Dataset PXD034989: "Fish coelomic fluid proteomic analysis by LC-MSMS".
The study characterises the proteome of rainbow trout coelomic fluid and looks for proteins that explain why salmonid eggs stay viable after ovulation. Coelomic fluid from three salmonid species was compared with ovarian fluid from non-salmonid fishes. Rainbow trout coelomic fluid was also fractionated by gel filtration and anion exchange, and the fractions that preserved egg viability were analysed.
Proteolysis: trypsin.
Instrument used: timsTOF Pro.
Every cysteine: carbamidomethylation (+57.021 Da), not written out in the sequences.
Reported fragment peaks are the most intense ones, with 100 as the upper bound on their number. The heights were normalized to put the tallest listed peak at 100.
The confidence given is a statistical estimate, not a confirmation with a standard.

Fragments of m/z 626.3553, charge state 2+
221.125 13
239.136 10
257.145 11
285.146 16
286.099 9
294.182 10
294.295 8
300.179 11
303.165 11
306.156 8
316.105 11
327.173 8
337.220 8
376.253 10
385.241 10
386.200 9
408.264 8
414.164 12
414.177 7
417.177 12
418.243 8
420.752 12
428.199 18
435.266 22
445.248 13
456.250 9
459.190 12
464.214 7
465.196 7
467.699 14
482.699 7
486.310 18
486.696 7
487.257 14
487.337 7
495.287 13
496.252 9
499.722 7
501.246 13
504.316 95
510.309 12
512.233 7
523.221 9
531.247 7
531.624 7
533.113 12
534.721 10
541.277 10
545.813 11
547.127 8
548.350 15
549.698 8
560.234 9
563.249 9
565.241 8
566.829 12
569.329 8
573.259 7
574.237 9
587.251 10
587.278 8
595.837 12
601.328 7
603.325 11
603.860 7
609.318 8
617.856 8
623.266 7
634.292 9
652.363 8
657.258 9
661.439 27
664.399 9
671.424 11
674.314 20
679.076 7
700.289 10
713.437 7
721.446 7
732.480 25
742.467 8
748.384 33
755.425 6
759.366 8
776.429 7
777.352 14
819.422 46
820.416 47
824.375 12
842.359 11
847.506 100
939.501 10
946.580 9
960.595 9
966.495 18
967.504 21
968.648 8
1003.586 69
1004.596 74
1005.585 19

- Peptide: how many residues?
  11 amino acid residues.

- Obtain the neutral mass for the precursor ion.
  1250.696 Da, from (m/z − 1.00728) × 2.

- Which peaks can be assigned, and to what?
  435.27 is y3; 548.35 is y4; 661.44 is y5; 732.48 is y6; 847.51 is y7; 946.58 is y8; 1003.59 is y9; 418.24 is y3-NH3; 566.83 is y10-H2O++; 573.26 is b6-H2O; 221.13 is a2; 617.86 is precursor-NH3++; 1004.60 is y9 iso1

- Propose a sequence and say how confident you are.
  {"TFGVDALLLFR": "99%"}

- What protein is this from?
  Ependymin (EPD, B9ELZ0, Salmo salar), residues 66 to 76; it is shared, with other genes numbering 1.

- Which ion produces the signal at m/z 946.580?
  Ion: y8. m/z: 946.580. Corresponds to the last 8 residues (VDALLLFR), charge 1+.

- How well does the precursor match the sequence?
  Calculated m/z 626.3584 implies an error of -5.0 ppm.